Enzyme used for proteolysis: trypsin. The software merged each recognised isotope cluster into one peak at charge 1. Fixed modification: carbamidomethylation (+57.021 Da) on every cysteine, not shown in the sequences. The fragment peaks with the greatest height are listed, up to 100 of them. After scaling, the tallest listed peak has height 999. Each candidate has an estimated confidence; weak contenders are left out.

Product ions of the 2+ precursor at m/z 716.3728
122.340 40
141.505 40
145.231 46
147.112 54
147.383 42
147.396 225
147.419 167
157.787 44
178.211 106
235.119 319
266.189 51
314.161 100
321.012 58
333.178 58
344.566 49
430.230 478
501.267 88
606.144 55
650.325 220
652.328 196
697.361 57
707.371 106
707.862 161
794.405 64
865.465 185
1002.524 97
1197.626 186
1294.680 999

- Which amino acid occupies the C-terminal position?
  Residue: lysine (K).

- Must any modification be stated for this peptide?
  No, nothing to report.

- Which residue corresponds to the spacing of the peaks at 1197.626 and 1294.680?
  The spacing comes out at 97.054. That corresponds to proline (P), residue mass 97.053.

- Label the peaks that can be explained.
  y1+ +K = 147.112, y3+ +GE = 333.178, y4+ +P = 430.230, y5+ +A = 501.267, y11+ = 1197.626, y12+ +P = 1294.680, b2+ +HP = 235.119, b9+ = 1002.524, b3-H2O+ = 314.161, prec-H2O++ = 707.371, prec-NH3++ = 707.862

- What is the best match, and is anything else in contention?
  HPPYHSVIAPGEK
Reliability: 0.99